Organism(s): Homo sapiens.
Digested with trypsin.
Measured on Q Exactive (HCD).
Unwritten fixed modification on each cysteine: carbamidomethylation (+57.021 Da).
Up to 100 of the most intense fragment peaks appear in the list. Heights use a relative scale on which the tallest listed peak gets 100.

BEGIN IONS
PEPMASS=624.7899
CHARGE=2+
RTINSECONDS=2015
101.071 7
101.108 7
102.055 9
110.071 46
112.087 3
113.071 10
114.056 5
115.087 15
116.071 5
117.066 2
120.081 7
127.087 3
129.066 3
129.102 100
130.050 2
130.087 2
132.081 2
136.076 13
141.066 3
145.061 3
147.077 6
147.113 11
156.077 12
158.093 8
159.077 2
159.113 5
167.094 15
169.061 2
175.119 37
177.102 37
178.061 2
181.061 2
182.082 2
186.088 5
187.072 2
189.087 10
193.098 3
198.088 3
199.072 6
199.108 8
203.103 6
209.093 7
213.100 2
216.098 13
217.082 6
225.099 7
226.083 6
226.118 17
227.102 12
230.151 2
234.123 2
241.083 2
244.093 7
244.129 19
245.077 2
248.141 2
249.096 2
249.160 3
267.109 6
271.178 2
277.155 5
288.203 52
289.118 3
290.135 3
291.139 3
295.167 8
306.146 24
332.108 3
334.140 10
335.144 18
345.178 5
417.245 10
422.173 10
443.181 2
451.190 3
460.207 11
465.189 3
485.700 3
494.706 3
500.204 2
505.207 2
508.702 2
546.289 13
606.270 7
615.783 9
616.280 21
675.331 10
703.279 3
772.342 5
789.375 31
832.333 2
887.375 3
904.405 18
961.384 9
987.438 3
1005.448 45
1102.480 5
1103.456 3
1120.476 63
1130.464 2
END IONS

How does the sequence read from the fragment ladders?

The precursor ion at m/z 624.7899 carries charge 2+, so its neutral mass is 1247.565 Da.

y series from the C-terminal end, starting value H2O + H+ (19.018):
y1 175.119: +156.101 = R
y2 288.203: +113.084 = L/I
y3 417.245: +129.042 = E
y4 546.289: +129.044 = E
y5 675.331: +129.042 = E
y6 789.375: +114.044 = N
y7 904.405: +115.030 = D
y8 1005.448: +101.043 = T
y9 1120.476: +115.028 = D
From the final y ion to the full peptide (MH+): 128.10 = K

Take a proton (1.007) as the start and read the b series from the N-terminus:
b2 244.129: +243.122 = a gap that could be D + K, or R + S
b3 345.178: +101.049 = T
b4 460.207: +115.029 = D
b? 832.333: +372.126 = a gap, left open
b? 961.384: +129.051 = E
Spacing between the final b ion and MH+ minus water: 269.18 = a gap that could be L/I + R

The matched sequence, KDTDNEEEIR, has a theoretical mass of 1247.563 Da. The ladders do not distinguish L from I.

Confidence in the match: 99%
Marked peaks:
y1: 175.12
y2: 288.20
y3: 417.25
y4: 546.29
y5: 675.33
y6: 789.38
y7: 904.41
y8: 1005.45
y9: 1120.48
b2: 244.13
b3: 345.18
b4: 460.21
b7: 832.33
b8: 961.38
y1-NH3: 158.09
y2-NH3: 271.18
y6-NH3: 772.34
y7-NH3: 887.38
y8-H2O: 987.44
y9-NH3: 1103.46
b2-H2O: 226.12
b2-NH3: 227.10
b4-NH3: 443.18
a1: 101.11
prec-H2O^2: 615.78
prec-NH3^2: 616.28
int. DT-CO: 189.09
int. DT-H2O: 199.07
int. NE-CO: 216.10
int. DT: 217.08
int. NE-H2O: 226.08
int. NE: 244.09
int. DTD: 332.11
imm E: 102.06
imm R-NH3: 112.09